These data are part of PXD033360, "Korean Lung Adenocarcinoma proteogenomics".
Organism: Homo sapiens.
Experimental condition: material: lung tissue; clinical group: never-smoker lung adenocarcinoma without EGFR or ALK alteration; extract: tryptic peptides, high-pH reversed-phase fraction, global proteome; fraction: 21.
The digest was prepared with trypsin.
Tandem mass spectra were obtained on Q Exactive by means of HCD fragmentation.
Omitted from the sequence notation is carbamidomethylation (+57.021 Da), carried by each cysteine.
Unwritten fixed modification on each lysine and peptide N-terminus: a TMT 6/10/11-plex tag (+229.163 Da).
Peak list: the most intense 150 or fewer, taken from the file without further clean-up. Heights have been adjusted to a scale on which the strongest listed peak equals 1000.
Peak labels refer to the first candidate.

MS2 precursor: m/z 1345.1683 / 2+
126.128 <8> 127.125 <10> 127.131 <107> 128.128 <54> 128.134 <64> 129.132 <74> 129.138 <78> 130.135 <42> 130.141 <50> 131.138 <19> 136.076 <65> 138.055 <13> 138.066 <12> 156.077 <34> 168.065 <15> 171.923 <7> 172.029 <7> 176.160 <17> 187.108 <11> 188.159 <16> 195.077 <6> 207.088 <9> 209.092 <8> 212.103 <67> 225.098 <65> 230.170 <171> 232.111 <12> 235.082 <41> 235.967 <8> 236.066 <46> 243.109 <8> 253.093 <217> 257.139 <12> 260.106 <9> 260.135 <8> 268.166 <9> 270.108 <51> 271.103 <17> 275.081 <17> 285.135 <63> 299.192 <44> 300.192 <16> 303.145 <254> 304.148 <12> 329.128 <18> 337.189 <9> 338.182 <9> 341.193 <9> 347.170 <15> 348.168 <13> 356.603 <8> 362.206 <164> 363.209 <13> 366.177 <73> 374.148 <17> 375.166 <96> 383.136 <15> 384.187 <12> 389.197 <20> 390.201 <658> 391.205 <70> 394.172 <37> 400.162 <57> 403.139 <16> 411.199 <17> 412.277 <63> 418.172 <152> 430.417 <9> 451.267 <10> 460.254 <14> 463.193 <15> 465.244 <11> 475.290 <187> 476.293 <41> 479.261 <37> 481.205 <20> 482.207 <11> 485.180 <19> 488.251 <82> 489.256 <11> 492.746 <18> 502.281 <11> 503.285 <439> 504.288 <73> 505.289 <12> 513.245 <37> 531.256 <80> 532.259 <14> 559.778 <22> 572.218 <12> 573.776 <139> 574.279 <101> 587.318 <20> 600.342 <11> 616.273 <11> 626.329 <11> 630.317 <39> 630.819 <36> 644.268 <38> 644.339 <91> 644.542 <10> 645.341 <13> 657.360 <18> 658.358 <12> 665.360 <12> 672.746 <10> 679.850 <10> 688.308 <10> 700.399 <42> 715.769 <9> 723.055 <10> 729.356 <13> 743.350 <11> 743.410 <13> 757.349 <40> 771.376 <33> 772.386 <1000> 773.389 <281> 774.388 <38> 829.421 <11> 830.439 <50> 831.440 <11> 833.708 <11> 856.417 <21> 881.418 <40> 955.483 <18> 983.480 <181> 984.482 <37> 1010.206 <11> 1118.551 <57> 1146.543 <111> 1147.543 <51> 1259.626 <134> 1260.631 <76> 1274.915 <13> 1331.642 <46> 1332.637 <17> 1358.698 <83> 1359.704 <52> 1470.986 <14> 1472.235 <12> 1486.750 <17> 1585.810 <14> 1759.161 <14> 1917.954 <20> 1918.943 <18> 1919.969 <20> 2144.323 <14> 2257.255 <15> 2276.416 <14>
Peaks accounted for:
- 126.13: reporter ion
- 127.13: reporter ion
- 127.13: reporter ion
- 128.13: reporter ion
- 128.13: reporter ion
- 129.13: reporter ion
- 129.14: reporter ion
- 130.14: reporter ion
- 130.14: reporter ion
- 131.14: reporter ion
- 136.08: Y immonium
- 187.11: int VS
- 212.10: int PN
- 225.10: int DH-28
- 230.17: intact tag
- 232.11: int CV-28
- 243.11: int GAN
- 253.09: int DH
- 260.11: int CV
- 268.17: int LPG
- 270.11: int PGD
- 275.08: int NC
- 285.14: y2-18
- 300.19: int SVL
- 303.15: y2
- 304.15: y2 M+1
- 362.21: a1
- 363.21: a1 M+1
- 366.18: int IDH
- 374.15: int NCV
- 375.17: int PNY
- 390.20: b1
- 391.21: b1 M+1
- 400.16: y3-18
- 403.14: int GANC
- 418.17: y3
- 475.29: a2
- 476.29: a2 M+1
- 479.26: int LIDH
- 481.21: int PGDPN
- 482.21: int PGDPN M+1
- 488.25: int PNYL
- 489.26: int PNYL M+1
- 503.29: b2
- 504.29: b2 M+1
- 505.29: b2 M+2
- 513.25: y4-18
- 531.26: y4
- 532.26: y4 M+1
- 587.32: int PNYLV
- 600.34: b3
- 626.33: y5-18
- 644.27: int PGDPNY
- 644.34: y5
- 645.34: y5 M+1
- 657.36: b4
- 658.36: b4 M+1
- 743.41: y6
- 772.39: b5
- 773.39: b5 M+1
- 774.39: b5 M+2
- 830.44: y7
- 831.44: y7 M+1
- 955.48: a7
- 983.48: b7
- 984.48: b7 M+1
- 1118.55: a8
- 1146.54: b8
- 1147.54: b8 M+1
- 1259.63: b9
- 1260.63: b9 M+1
- 1331.64: y12
- 1332.64: y12 M+1
- 1358.70: b10
- 1359.70: b10 M+1
- 1486.75: b12
- 1917.95: y17
- 1918.94: y17 M+1
Putative IDs: {"CLPGDPNYLVGANCVSVLIDHF": 0.99}
Share of listed intensity explained: 81%
Measured neutral mass: 2688.322 Da